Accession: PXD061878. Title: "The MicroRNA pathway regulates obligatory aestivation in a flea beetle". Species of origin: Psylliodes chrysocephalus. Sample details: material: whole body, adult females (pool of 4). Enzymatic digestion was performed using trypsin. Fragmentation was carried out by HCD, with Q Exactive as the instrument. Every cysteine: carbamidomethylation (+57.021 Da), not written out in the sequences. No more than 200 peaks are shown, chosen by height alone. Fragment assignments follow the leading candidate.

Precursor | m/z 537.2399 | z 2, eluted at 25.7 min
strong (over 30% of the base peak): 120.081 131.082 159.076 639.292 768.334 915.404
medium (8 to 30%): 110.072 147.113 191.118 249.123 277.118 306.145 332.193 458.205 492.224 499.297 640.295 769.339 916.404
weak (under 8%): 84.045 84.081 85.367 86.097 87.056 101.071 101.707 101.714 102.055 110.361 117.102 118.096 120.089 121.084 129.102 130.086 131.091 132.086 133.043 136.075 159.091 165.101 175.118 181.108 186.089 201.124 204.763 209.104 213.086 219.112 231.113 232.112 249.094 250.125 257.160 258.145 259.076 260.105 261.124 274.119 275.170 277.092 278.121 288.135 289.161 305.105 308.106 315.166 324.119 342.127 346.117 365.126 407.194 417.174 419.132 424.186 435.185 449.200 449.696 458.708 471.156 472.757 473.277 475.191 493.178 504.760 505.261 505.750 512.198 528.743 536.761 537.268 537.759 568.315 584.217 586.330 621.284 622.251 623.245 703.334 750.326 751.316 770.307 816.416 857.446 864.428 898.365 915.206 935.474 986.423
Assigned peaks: E-H2O immonium = 84.05; K-NH3 immonium = 84.08; Q immonium = 101.07; E immonium = 102.06; F immonium = 120.08; F immonium isotope = 121.08; y1-H2O = 129.10; y1-NH3 = 130.09; a2 = 131.08; a2 isotope = 132.09; C(cam) immonium = 133.04; y1 = 147.11; b2 = 159.08; internal-GQ = 186.09; internal-AF-CO = 191.12; internal-AF = 219.11; internal-FE-CO = 249.12; internal-FE-CO isotope = 250.13; y2-H2O = 257.16; y2-NH3 = 258.15; y2 = 275.17; internal-FE = 277.12; internal-FE isotope = 278.12; b3-H2O = 288.14; b3 = 306.15; internal-FC = 308.11; y3-NH3 = 315.17; y3 = 332.19; internal-CGQ = 346.12; internal-FCG = 365.13; a4 = 407.19; b4-H2O = 417.17; internal-FEF = 424.19; b4 = 435.19; y7-H2O^2+ = 449.20; y7-NH3^2+ = 449.70; y7^2+ = 458.21; y7^2+ isotope = 458.71; y4 = 492.22; internal-FEFC = 584.22; y5 = 639.29; y5 isotope = 640.30; y6-H2O = 750.33; y6 = 768.33; y6 isotope = 769.34; y7 = 915.40; y7 isotope = 916.40
Top hit: SAFEFCGQK (99%)
PTMs: only the fixed ones | Share of listed intensity explained: 82% | Cleavages seen: 7 of 8 | Species: Psylliodes chrysocephalus | Neutral mass: 1072.465 Da